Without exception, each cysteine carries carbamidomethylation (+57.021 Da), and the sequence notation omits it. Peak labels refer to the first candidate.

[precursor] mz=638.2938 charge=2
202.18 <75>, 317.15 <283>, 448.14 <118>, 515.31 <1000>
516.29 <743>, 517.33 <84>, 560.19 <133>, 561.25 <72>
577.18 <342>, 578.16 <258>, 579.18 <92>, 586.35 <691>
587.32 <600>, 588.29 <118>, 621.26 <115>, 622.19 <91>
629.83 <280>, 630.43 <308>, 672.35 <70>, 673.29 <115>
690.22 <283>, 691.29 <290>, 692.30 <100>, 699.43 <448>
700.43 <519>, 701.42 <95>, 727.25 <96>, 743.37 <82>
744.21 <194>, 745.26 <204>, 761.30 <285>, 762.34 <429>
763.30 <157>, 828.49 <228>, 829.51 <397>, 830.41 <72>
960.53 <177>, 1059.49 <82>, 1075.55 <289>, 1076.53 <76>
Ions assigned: 515.31 is y5; 586.35 is y6; 699.43 is y7; 828.49 is y8; 202.18 is b2; 317.15 is b3; 448.14 is b4; 577.18 is b5; 690.22 is b6; 761.30 is b7; 560.19 is b5-NH3; 672.35 is b6-H2O; 673.29 is b6-NH3; 743.37 is b7-H2O; 744.21 is b7-NH3
Top candidate: SNDMELAPEAAK (prob. 99%)
Modified residues: none
Share of listed intensity explained: 43%
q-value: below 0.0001
Source protein: Pyruvate phosphate dikinase AMP/ATP-binding domain-containing protein (AB1Y20_016563, A0AB34IA73)
Position in protein: 791-802
Neutral mass: 1274.573 Da
Order taken from the database: S1-N2, P8-K12

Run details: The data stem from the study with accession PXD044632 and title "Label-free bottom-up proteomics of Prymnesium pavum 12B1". The sample under study is from Prymnesium parvum. Experimental condition: strain: 12B1; material: lyophilized cell pellet; extract: tryptic peptides (urea/SDS lysate). Proteolysis: trypsin. The peptide ions were fragmented by CID; the mass spectrometer was Orbitrap Fusion. Fragment masses are of low resolution, good to about 0.5 m/z.